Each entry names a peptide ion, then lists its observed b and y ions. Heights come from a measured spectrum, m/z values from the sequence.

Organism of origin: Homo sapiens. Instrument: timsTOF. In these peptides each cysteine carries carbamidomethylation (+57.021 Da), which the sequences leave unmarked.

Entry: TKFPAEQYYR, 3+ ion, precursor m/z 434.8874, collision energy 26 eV
(338.182,302) y(2)
(377.218,684) b(3)
(463.722,493) y(7)++
(474.271,412) b(4)
(501.246,1000) y(3)
(545.308,507) b(5)
(601.304,824) y(9)++
(629.304,963) y(4)
(674.351,478) b(6)
(758.347,860) y(5)
(829.384,228) y(6)
(926.437,353) y(7)
(1073.505,338) y(8)

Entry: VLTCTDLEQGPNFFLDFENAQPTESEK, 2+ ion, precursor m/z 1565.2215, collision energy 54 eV
(492.230,282) y(4)
(575.286,333) b(5)
(593.278,359) y(5)
(690.313,769) b(6)
(690.330,1000) y(6)
(803.397,461) b(7)
(818.389,786) y(7)
(889.426,470) y(8)
(932.439,530) b(8)
(1060.498,427) b(9)
(1117.519,667) b(10)
(1132.512,402) y(10)
(1507.691,393) y(13)

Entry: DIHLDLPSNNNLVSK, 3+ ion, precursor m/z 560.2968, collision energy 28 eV
(234.145,243) y(2)
(333.213,432) y(3)
(366.177,138) b(3)
(402.716,277) b(7)++
(446.232,212) b(8)++
(446.297,345) y(4)
(479.261,282) b(4)
(486.759,308) y(9)++
(560.275,237) b(10)++
(560.340,282) y(5)
(594.288,491) b(5)
(600.815,308) y(11)++
(617.297,243) b(11)++
(673.839,347) b(12)++
(674.383,249) y(6)
(707.372,1000) b(6)
(723.373,260) b(13)++
(725.886,85) y(13)++
(788.426,288) y(7)
(875.458,130) y(8)
(891.457,104) b(8)
(972.511,119) y(9)
(1005.500,220) b(9)
(1200.622,251) y(11)
(1233.586,130) b(11)
(1346.670,181) b(12)

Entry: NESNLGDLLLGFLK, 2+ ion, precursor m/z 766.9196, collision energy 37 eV
(244.093,517) b(2)
(260.197,667) y(2)
(331.125,333) b(3)
(445.168,454) b(4)
(464.287,695) y(4)
(558.252,701) b(5)
(577.371,1000) y(5)
(615.273,655) b(6)
(690.455,454) y(6)
(730.300,356) b(7)
(803.539,517) y(7)
(843.384,201) b(8)
(918.566,351) y(8)
(956.468,396) b(9)
(975.587,621) y(9)
(1069.552,236) b(10)
(1088.671,379) y(10)
(1202.714,201) y(11)
(1273.642,230) b(12)
(1289.746,575) y(12)

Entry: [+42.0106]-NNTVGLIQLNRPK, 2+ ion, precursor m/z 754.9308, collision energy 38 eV
(244.166,392) y(2)
(372.151,775) b(3)
(471.220,1000) b(4)
(528.241,350) b(5)
(627.394,433) y(5)
(641.325,475) b(6)
(754.409,483) b(7)
(755.452,342) y(6)
(981.620,575) y(8)
(995.552,308) b(9)
(1038.642,367) y(9)

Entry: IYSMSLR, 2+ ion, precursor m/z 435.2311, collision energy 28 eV
(277.155,79) b(2)
(364.187,73) b(3)
(375.235,149) y(3)
(495.227,114) b(4)
(506.276,73) y(4)
(593.308,1000) y(5)
(756.371,634) y(6)

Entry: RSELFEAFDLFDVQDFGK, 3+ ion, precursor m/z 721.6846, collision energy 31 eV
(373.183,463) b(3)
(417.211,419) b(7)++
(466.230,1000) y(4)
(478.230,389) y(8)++
(486.267,389) b(4)
(534.772,432) y(9)++
(548.259,537) b(9)++
(594.288,363) y(5)
(604.801,589) b(10)++
(633.336,646) b(5)
(678.335,437) b(11)++
(693.357,882) y(6)
(701.338,284) y(12)++
(762.378,349) b(6)
(808.384,668) y(7)
(833.415,183) b(7)
(849.412,371) b(14)++
(955.452,218) y(8)
(980.460,410) b(16)++
(980.484,402) b(8)
(1008.971,284) b(17)++
(1068.536,175) y(9)
(1095.510,594) b(9)
(1183.563,288) y(10)
(1208.595,131) b(10)
(1330.631,410) y(11)

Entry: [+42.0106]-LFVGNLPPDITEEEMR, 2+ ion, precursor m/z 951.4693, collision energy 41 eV
(303.170,163) b(2)
(306.159,200) y(2)
(402.239,486) b(3)
(459.260,261) b(4)
(573.303,191) b(5)
(686.387,1000) b(6)
(783.440,323) b(7)
(794.335,412) y(6)
(907.419,154) y(7)
(1119.499,157) y(9)
(1216.551,154) y(10)
(1329.635,154) y(11)
(1443.678,120) y(12)
(1500.700,83) y(13)

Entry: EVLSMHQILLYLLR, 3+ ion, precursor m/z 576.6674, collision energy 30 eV
(401.287,471) y(3)
(584.864,642) y(9)++
(677.434,390) y(5)
(693.900,992) y(11)++
(750.442,1000) y(12)++
(790.519,252) y(6)
(903.603,406) y(7)
(1168.720,423) y(9)

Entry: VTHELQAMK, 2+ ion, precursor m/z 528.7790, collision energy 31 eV
(278.153,234) y(2)
(338.182,349) b(3)
(349.190,88) y(3)
(467.225,255) b(4)
(477.249,294) y(4)
(580.309,124) b(5)
(590.333,297) y(5)
(708.367,354) b(6)
(719.376,1000) y(6)
(779.405,106) b(7)
(856.435,520) y(7)
(910.445,87) b(8)
(957.482,201) y(8)

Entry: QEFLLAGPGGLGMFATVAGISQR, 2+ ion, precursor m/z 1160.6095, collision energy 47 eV
(518.261,943) b(4)
(631.345,443) b(5)
(702.382,784) b(6)
(856.456,511) b(8)
(1049.574,1000) y(10)
(1237.636,545) y(12)
(1271.645,466) b(13)

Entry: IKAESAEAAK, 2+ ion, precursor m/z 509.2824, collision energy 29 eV
(289.187,286) y(3)
(313.223,299) b(3)
(418.230,303) y(4)
(442.266,260) b(4)
(489.267,204) y(5)
(576.299,240) y(6)
(705.341,224) y(7)
(729.378,257) b(7)
(776.378,1000) y(8)
(800.415,247) b(8)
(871.452,405) b(9)
(904.473,322) y(9)